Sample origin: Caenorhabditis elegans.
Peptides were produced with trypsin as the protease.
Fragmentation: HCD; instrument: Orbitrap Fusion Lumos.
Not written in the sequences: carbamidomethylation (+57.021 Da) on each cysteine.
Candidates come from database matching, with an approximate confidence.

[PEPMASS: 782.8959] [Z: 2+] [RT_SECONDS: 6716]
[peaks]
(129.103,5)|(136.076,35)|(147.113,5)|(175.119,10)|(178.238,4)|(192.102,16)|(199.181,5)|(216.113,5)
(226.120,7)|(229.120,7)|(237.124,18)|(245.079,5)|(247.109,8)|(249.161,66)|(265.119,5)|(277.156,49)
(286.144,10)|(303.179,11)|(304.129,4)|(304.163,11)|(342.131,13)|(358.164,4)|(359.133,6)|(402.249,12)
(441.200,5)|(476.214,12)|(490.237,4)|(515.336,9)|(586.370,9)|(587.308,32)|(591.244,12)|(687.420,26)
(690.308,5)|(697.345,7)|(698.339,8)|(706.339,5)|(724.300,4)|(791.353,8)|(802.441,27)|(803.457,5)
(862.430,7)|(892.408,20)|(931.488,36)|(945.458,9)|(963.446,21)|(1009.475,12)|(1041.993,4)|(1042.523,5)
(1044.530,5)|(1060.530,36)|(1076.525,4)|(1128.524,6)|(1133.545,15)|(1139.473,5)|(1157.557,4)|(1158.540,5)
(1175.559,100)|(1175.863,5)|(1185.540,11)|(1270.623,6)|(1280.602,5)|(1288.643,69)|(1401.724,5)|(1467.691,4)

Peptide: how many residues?
13 residues.

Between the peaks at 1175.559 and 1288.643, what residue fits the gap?
The interval measures 113.084 and matches leucine or isoleucine (L/I), residue mass 113.084.

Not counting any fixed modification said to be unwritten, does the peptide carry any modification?
No.

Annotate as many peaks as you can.
mz,ion
1175.559,y10
1288.643,y11
249.161,a2
277.156,b2
1060.530,y9
931.488,y8
136.076,immonium Y
802.441,y7
687.420,y6
402.249,y3
303.179,y2
175.119,y1
515.336,y4
586.370,y5
229.120,ID internal
1270.623,y11-H2O
245.079,DE internal
1158.540,y10-NH3
1042.523,y9-H2O
1401.724,y12
358.164,IDE internal
1157.557,y10-H2O

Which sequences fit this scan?
YLIDEEDTALVQR (confidence 99%)

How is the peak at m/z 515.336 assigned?
m/z 515.336: y4, the last 4 residues (LVQR), charge 1+.

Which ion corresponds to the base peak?
mz=1175.559; ion=y10; description=the last 10 residues (DEEDTALVQR), charge 1+